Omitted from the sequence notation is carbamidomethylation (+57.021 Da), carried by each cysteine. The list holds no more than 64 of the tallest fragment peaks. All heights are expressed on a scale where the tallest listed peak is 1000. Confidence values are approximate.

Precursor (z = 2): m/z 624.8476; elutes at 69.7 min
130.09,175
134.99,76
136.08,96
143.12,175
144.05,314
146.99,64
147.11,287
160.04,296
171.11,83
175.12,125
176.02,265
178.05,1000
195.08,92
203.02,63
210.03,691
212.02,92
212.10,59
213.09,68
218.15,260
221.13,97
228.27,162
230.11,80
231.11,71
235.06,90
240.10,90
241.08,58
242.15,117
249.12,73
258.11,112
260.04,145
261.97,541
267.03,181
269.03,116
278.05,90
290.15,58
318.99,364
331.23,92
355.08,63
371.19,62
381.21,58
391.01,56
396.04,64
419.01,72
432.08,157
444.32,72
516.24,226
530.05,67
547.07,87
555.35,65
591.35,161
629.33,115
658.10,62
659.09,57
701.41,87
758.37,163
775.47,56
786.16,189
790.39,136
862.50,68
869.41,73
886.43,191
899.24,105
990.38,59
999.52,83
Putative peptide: VADTSALPIAYK
Reliability: 0.90
Modified residues: none
Formula: C57H93N13O18
Theoretical neutral mass: 1247.6762 Da
Precursor error: +3.6 ppm
Share of listed intensity explained: 12%
Bond coverage: 6 of 11
Protein match: Ankyrin-2 (DBV15_09359, A0A4S2KJU4)
Observed mass: 1247.681 Da
Order not shown by the fragments: V1-A2, D3-T4, A6-L7, P8-I9, A10-Y11
Annotated peaks: 130.09 is y1-NH3, 136.08 is imm(Y), 143.12 is a2, 147.11 is y1, 171.11 is b2, 381.21 is y3, 591.35 is y5, 775.47 is y7, 862.50 is y8
Looks chimeric with: FTIQEIPEDR (2+, m/z 624.32): 175.12 is y1, 249.12 is b2, 290.15 is y2, 516.24 is y4, 629.33 is y5, 758.37 is y6, 886.43 is y7, 999.52 is y8

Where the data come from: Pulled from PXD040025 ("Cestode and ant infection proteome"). organism=Temnothorax nylanderi. Proteins were digested with trypsin. Spectra were recorded on Q Exactive HF using HCD fragmentation.